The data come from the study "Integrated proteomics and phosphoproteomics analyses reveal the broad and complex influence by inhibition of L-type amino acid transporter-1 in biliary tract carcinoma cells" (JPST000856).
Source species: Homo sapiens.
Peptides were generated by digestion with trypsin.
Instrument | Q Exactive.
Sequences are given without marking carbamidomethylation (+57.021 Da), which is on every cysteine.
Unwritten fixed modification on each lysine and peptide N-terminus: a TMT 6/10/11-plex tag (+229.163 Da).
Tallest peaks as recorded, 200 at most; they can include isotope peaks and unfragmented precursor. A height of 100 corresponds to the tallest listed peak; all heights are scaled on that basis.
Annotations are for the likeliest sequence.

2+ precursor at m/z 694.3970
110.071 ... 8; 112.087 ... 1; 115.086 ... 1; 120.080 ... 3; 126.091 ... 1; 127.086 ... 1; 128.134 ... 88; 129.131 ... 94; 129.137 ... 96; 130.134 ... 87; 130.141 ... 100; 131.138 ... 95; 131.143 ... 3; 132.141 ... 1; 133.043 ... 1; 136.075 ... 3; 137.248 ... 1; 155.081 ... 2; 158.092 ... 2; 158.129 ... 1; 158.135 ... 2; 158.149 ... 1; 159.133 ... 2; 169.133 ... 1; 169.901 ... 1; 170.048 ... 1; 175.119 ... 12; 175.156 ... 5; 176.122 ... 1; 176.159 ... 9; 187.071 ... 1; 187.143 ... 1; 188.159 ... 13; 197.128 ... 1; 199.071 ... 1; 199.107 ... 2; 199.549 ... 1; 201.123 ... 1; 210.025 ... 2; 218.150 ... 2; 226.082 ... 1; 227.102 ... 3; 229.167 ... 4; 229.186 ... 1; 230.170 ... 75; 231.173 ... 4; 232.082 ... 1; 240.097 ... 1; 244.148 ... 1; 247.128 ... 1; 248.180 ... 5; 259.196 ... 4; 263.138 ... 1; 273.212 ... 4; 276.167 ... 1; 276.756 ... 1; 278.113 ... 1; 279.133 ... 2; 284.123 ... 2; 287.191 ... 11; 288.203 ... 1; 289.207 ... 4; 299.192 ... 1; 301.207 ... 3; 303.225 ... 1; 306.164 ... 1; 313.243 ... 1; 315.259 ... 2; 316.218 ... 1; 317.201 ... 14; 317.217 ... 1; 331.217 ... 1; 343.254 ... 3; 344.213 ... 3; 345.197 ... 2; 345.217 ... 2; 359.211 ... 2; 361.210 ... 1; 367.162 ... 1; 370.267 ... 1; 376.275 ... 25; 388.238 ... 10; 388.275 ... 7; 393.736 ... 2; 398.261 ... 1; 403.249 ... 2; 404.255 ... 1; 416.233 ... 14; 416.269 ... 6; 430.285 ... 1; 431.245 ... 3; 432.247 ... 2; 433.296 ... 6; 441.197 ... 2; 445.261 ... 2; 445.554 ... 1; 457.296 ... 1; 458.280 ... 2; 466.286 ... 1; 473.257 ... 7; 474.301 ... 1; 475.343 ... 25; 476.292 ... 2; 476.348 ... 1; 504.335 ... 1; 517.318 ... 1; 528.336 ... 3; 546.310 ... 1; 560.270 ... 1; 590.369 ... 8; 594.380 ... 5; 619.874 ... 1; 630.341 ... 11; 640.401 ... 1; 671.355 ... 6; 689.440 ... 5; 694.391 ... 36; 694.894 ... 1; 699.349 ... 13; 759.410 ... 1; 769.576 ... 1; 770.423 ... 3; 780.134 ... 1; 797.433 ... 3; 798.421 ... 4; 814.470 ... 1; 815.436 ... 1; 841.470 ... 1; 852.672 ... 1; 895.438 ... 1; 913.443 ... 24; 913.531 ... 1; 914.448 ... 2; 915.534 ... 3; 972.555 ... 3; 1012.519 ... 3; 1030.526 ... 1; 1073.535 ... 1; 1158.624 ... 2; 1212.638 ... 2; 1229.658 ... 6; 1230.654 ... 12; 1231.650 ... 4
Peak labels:
128.134,reporter ion
129.131,reporter ion
129.137,reporter ion
130.134,reporter ion
130.141,reporter ion
131.138,reporter ion
131.143,reporter ion
132.141,reporter ion 13C
230.170,cleaved tag
231.173,cleaved tag 13C
259.196,a1
284.123,internal EGP
287.191,b1
376.275,y1
388.238,a2
416.233,b2
441.197,internal PEVD
445.261,a3
473.257,b3
475.343,y2
476.348,y2 13C
590.369,y3
671.355,a5
689.440,y4
694.391,p^2
694.894,p^2 13C
699.349,b5
770.423,a6
798.421,b6
895.438,b7-H2O
913.443,b7
914.448,b7 13C
915.534,y6
972.555,y7
1012.519,b8
Best candidate: GEGPEVDVK (99%)
Modifications: only the fixed ones
Elemental formula: C55[13C]8H104N12[15N]2O20
Theoretical neutral mass: 1386.7760 Da
Error: +2.5 ppm
Share of listed intensity explained: 76%
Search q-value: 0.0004
Source protein: Neuroblast differentiation-associated protein AHNAK (AHNAK, Q09666)
Location: 1397-1405
Precursor neutral mass: 1386.779 Da